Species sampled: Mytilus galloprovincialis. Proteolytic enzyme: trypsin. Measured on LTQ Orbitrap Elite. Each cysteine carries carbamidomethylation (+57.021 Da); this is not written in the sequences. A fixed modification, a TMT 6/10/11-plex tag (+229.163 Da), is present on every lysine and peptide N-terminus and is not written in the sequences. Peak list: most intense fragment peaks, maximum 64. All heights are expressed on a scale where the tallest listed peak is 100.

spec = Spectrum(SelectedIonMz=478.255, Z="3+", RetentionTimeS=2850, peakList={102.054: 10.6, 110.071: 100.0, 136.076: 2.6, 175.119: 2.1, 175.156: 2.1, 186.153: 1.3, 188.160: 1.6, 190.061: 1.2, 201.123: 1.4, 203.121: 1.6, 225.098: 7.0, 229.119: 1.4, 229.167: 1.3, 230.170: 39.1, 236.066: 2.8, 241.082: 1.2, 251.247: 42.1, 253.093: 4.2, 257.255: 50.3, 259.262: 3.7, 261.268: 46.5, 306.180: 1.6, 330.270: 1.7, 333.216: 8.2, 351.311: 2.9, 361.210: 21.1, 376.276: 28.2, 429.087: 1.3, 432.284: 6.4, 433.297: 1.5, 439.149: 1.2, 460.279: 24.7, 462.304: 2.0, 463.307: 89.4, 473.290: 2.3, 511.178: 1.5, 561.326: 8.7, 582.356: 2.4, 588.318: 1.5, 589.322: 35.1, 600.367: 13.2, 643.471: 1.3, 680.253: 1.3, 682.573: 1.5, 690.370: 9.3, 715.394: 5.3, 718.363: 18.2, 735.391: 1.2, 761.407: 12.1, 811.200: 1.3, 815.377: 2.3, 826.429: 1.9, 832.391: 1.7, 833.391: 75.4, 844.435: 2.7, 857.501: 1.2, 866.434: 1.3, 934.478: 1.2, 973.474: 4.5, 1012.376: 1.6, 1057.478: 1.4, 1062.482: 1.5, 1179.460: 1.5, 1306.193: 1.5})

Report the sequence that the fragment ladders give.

With a charge of 3+, the precursor at m/z 478.255 amounts to 1431.743 Da as a neutral molecule.

y series, C-terminal residue first, counted from water plus a proton (19.018):
y1 376.276: +357.258 = K(+229.16)
y2 463.307: +87.031 = S
y3 600.367: +137.060 = H
y4 715.394: +115.027 = D
y5 844.435: +129.041 = E
y6 973.474: +129.039 = E
How far from the last y ion to MH+? 459.28 = a gap that could be M + V, after taking off the terminal +229.16

b series | from N-terminus | start H+ (1.007):
b1 361.210: +360.203 = M with the terminal +229.16
b2 460.279: +99.069 = V
b3 589.322: +129.043 = E
b4 718.363: +129.041 = E
b5 833.391: +115.028 = D
b7 1057.478: +224.087 = a gap that could be H + S
From the last b ion up to MH+ less water: 357.26 = K(+229.16)

The peptide that matches is MVEEDHSK, with a calculated mass of 1431.743 Da.

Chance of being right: 99%
Interpreted peaks: 102.054 (immonium E); 110.071 (immonium H); 201.123 (int VE-CO); 225.098 (int HS); 229.119 (int VE); 230.170 (intact tag); 253.093 (int DH); 333.216 (a1); 361.210 (b1); 376.276 (y1); 432.284 (a2); 460.279 (b2); 463.307 (y2); 511.178 (int EEDH); 561.326 (a3); 582.356 (y3-H2O); 589.322 (b3); 600.367 (y3); 690.370 (a4); 715.394 (y4); 718.363 (b4); 815.377 (b5-H2O); 826.429 (y5-H2O); 833.391 (b5); 844.435 (y5); 973.474 (y6); 1057.478 (b7)